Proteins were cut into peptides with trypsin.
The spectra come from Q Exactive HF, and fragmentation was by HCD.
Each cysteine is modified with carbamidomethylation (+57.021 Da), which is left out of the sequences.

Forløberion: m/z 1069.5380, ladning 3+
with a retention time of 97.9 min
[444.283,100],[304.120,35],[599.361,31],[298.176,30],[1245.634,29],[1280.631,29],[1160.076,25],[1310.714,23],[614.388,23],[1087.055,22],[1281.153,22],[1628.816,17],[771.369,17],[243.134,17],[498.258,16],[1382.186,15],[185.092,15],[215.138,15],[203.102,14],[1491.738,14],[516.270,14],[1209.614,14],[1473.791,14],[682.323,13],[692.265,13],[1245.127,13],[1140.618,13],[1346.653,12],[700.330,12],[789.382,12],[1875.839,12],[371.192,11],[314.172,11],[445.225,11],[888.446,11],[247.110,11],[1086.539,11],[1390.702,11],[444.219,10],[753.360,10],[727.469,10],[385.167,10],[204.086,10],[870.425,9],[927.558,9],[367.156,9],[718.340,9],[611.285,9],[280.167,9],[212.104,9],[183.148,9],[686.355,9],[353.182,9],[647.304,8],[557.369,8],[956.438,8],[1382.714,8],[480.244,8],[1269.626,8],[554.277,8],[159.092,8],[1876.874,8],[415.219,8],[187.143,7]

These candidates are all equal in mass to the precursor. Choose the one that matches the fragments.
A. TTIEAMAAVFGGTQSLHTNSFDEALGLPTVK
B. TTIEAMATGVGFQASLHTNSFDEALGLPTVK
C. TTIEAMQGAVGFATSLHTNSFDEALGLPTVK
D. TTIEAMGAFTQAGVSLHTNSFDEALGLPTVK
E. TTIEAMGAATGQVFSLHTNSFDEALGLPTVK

Option A: TTIEAMAAVFGGTQSLHTNSFDEALGLPTVK. b and y ions matched: 20 for A, 15 for B, 13 for C, 13 for D and 13 for E.

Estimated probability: 99%
Ion assignments: b2-H2O at 185.09 | int(TI-CO) at 187.14 | b2 at 203.10 | int(TI) at 215.14 | int(IE) at 243.13 | b3-H2O at 298.18 | int(IEA) at 314.17 | int(EALG) at 371.19 | int(TIEA) at 415.22 | y4 at 444.28 | b4 at 445.23 | b5-H2O at 498.26 | b5 at 516.27 | y5 at 557.37 | y6 at 614.39 | b6 at 647.30 | b7-H2O at 700.33 | b7 at 718.34 | y7 at 727.47 | b8-H2O at 771.37 | b8 at 789.38 | b9-H2O at 870.43 | b9 at 888.45 | y9 at 927.56 | y21²⁺ at 1086.54 | y22²⁺ at 1160.08 | y23²⁺ at 1209.61 | y24²⁺ at 1245.13 | y24²⁺ iso1 at 1245.63 | y25²⁺ at 1280.63 | b27²⁺ at 1382.19 | y13 at 1390.70 | y15 at 1628.82